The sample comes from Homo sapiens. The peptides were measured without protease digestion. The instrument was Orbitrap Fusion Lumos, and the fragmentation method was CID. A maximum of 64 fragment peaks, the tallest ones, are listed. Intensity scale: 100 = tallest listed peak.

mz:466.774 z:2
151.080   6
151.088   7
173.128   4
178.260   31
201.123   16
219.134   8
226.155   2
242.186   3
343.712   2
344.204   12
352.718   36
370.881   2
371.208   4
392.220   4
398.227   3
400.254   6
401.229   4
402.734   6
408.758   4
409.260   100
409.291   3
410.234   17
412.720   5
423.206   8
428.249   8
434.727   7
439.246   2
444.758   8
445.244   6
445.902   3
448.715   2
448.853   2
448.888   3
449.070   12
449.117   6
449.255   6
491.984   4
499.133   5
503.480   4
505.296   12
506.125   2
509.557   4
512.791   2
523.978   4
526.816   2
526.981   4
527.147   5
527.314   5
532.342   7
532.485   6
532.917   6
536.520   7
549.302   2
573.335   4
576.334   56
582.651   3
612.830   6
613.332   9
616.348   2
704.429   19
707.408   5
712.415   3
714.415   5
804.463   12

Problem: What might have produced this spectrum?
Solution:
1) DLKAKSASI | almost certain

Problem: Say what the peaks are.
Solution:
409.260,y(8)^2
576.334,y(6)
352.718,y(7)^2
704.429,y(7)
201.123,a(2)
344.204,y(7)-NH3^2
505.296,y(5)
219.134,y(2)
428.249,b(4)
400.254,y(8)-H2O^2
714.415,b(7)
392.220,b(8)-H2O^2
401.229,b(8)^2
242.186,int. LK
343.712,y(7)-H2O^2